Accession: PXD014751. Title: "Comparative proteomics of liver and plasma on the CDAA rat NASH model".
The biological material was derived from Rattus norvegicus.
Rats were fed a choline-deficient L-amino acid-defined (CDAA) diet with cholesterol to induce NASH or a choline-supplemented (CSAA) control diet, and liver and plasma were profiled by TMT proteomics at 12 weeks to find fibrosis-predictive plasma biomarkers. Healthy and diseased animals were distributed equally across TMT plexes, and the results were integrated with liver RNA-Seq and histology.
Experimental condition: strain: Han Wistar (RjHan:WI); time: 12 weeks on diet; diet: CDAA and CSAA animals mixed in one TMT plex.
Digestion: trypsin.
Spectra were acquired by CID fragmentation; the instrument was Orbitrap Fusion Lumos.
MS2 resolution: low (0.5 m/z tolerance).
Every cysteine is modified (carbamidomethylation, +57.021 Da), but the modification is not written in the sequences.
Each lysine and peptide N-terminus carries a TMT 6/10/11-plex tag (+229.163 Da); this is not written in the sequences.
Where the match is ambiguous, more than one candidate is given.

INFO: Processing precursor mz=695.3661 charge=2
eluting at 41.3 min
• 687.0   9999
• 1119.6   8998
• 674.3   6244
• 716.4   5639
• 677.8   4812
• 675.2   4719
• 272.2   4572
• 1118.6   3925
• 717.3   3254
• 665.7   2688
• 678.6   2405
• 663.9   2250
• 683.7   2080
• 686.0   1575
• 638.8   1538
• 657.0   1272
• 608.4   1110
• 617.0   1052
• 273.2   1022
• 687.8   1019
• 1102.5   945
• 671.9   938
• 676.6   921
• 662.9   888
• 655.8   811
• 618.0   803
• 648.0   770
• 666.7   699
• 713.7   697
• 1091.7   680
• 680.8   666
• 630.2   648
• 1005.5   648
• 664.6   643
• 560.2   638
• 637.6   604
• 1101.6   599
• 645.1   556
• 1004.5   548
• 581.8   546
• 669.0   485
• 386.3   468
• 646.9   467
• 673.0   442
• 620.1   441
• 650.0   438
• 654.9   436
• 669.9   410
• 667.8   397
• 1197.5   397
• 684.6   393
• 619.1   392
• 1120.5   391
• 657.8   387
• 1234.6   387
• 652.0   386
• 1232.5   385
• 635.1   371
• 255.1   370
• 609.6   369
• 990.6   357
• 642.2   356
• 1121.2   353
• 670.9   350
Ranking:
  RQSDSSVEPR: 85%
  something unlisted: 15%
Monoisotopic mass: 1388.7211 Da
Precursor error: -2.5 ppm
Backbone bonds with an ion: 4 of 9
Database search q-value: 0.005
From protein: Solute carrier family 35 member F6 (Slc35f6, Q5RKH7)
Position in protein: 74-83
Stretches of unproven order: Q2-D4, S5-E8
Peaks accounted for:
• 687.0   9999 = ?
• 1119.6   8998 = ?
• 674.3   6244 = y6
• 716.4   5639 = b4
• 677.8   4812 = ?
• 675.2   4719 = ?
• 272.2   4572 = y2
• 1118.6   3925 = b8
• 717.3   3254 = b4 isotope
• 665.7   2688 = ?
• 678.6   2405 = ?
• 663.9   2250 = ?
• 683.7   2080 = ?
• 686.0   1575 = ?
• 638.8   1538 = ?
• 657.0   1272 = ?
• 608.4   1110 = b9++
• 617.0   1052 = ?
• 273.2   1022 = ?
• 687.8   1019 = ?
• 1102.5   945 = ?
• 671.9   938 = ?
• 676.6   921 = ?
• 662.9   888 = ?
• 655.8   811 = ?
• 618.0   803 = ?
• 648.0   770 = ?
• 666.7   699 = ?
• 713.7   697 = ?
• 1091.7   680 = ?
• 680.8   666 = ?
• 630.2   648 = ?
• 1005.5   648 = ?
• 664.6   643 = ?
• 560.2   638 = ?
• 637.6   604 = ?
• 1101.6   599 = b8-NH3
• 645.1   556 = ?
• 1004.5   548 = y9
• 581.8   546 = ?
• 669.0   485 = ?
• 386.3   468 = b1
• 646.9   467 = ?
• 673.0   442 = ?
• 620.1   441 = ?
• 650.0   438 = ?
• 654.9   436 = ?
• 669.9   410 = ?
• 667.8   397 = ?
• 1197.5   397 = ?
• 684.6   393 = ?
• 619.1   392 = ?
• 1120.5   391 = ?
• 657.8   387 = ?
• 1234.6   387 = ?
• 652.0   386 = ?
• 1232.5   385 = ?
• 635.1   371 = ?
• 255.1   370 = y2-NH3
• 609.6   369 = ?
• 990.6   357 = ?
• 642.2   356 = ?
• 1121.2   353 = ?
• 670.9   350 = ?